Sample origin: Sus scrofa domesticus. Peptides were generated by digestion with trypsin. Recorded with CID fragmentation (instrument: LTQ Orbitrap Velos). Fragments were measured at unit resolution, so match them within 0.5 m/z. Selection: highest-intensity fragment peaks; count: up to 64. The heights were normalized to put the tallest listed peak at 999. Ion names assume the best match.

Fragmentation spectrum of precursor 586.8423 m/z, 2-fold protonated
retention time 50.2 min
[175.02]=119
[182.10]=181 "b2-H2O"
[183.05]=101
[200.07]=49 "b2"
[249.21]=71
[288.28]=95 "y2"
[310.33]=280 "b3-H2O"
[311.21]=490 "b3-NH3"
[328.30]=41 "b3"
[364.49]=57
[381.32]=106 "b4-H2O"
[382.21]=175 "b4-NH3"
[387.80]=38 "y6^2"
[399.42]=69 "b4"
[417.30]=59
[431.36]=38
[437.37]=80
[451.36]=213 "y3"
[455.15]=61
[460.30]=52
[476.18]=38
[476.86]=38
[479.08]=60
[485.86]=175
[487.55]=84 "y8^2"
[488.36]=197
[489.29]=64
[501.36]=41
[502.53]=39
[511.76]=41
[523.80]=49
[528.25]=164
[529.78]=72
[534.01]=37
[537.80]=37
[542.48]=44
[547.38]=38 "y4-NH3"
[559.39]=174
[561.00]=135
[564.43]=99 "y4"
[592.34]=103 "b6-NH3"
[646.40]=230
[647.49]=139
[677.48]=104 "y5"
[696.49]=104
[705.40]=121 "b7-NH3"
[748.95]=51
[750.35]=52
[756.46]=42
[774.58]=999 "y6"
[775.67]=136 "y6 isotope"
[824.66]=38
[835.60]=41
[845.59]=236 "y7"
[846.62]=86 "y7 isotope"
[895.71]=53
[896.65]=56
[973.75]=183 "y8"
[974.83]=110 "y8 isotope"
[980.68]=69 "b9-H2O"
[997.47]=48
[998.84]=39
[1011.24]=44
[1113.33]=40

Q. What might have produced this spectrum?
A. QAQAPIIYLR
Match probability: 0.99

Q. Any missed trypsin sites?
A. It has none.

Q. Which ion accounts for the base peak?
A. The ion y6 accounts for m/z 774.58: the last 6 residues (PIIYLR), charge 1+.

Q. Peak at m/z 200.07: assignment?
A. m/z 200.07 is labelled b2, which refers to the first 2 residues (QA), charge 1+.

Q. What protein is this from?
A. Uncharacterized protein (LOC110258345, A0A287BQ99), residues 669 to 678; it is shared, with other genes numbering 4.